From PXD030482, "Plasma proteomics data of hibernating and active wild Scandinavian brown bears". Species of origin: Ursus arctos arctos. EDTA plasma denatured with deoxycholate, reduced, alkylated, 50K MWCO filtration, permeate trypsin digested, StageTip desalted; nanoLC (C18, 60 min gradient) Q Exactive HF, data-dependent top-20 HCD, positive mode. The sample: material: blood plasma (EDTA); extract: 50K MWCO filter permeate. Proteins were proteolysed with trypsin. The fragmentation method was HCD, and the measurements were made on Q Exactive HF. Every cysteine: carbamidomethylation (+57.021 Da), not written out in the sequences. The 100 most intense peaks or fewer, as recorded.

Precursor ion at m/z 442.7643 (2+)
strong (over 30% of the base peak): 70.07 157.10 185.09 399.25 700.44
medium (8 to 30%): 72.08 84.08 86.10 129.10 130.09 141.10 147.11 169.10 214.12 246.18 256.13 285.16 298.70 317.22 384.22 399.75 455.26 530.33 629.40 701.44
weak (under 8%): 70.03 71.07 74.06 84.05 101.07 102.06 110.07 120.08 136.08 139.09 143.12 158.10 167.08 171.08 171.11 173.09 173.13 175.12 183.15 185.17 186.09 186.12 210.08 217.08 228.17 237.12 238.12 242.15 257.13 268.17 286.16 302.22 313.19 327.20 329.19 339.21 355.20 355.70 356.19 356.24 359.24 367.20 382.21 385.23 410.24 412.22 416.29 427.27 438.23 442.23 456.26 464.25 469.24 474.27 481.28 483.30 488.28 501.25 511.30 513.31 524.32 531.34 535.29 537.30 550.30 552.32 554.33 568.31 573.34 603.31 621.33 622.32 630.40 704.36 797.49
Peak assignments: 70.07: imm P, 71.07: imm P+i, 72.08: imm V, 84.08: imm K-NH3, 129.10: y1-H2O, 130.09: y1-NH3, 141.10: internal PA-CO, 143.12: internal AV-CO, 147.11: y1, 157.10: a2, 158.10: a2+i, 167.08: b2-H2O, 169.10: internal PA, 171.11: internal AV, 185.09: b2, 186.09: b2+i, 186.12: internal VN-CO, 214.12: internal VN, 228.17: y2-H2O, 238.12: b3-H2O, 246.18: y2, 256.13: b3, 257.13: b3+i, 268.17: internal PAV, 285.16: internal AVN, 286.16: internal AVN+i, 313.19: internal VNV, 317.22: y3, 327.20: a4, 355.20: b4, 382.21: internal PAVN, 384.22: internal AVNV, 385.23: internal AVNV+i, 399.25: y8^2, 399.75: y8^2+i, 416.29: y4, 469.24: b5, 481.28: internal PAVNV, 513.31: y5-NH3, 530.33: y5, 531.34: y5+i, 550.30: b6-H2O, 552.32: internal PAVNVA, 568.31: b6, 621.33: b7-H2O, 622.32: b7-NH3, 629.40: y6, 630.40: y6+i, 700.44: y7, 701.44: y7+i, 797.49: y8
Top hit: SPAVNVAVK
Reliability: high, 99%
Other contenders: none
Formula: C39H69N11O12
Error: +1.5 ppm
Measured neutral mass: 883.514 Da
Termini: one end was not made by the enzyme